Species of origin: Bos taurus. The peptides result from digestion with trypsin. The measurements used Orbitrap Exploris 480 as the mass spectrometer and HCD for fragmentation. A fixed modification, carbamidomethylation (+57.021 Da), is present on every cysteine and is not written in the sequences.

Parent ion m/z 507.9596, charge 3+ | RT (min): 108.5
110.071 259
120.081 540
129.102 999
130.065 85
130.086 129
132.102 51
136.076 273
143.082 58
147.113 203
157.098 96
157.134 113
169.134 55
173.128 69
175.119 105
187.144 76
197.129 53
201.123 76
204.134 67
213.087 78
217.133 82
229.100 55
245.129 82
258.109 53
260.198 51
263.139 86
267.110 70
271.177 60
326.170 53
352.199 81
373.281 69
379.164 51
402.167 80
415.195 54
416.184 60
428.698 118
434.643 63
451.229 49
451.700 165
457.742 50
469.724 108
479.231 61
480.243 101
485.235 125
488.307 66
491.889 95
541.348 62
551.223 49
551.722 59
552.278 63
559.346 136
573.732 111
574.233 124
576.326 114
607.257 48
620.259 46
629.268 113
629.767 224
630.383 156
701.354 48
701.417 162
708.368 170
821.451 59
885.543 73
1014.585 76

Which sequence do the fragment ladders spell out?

Since the precursor at m/z 507.9596 has charge 3+, its neutral mass is 1520.857 Da.

y ladder (C-terminus first), start = water + proton (19.018):
y1 147.113: +128.095 = K
y2 260.198: +113.085 = L/I
y3 373.281: +113.083 = L/I
y4 488.307: +115.026 = D
y5 559.346: +71.039 = A
y6 630.383: +71.037 = A
y7 701.417: +71.034 = A
y9 885.543: +184.126 = a gap consistent with A + L/I
y10 1014.585: +129.042 = E
Subtracting the last y ion from MH+: 507.28 = unidentified residues

Series: b; read from: N-terminus; start: a proton (1.007):
b(n) 157.098: +156.091 = a gap consistent with R, or G + V
b(n) 708.368: +551.270 = unidentified residues
b(n) 821.451: +113.083 = L/I

From b 157.098, y 1014.585 and the neutral mass: 351.19 = unidentified residues
From b 708.368, y 885.543 and the neutral mass: 71.04 = A

These singly charged ions give only part of the sequence: [156.091][351.19]EALAAADLLK. L is written for L/I.

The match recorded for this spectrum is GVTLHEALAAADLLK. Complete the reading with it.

The gap of 156.091 is GV, calculated 156.090.
The gap of 351.19 is TLH, calculated 351.191.
Its calculated mass is 1520.856 Da, and the precursor gives 1520.857.

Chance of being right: 99%
Labelled peaks:
ion	m/z
y1	147.113
y2	260.198
y3	373.281
y3++	187.144
y4	488.307
y5	559.346
y6	630.383
y7	701.417
y9	885.543
y10	1014.585
y11++	576.326
b2	157.098
b7	708.368
b8	821.451
y1-NH3	130.086
a2	129.102
int. AAD	258.109
int. TLH	352.199
int. LHEA	451.229
Imm-H	110.071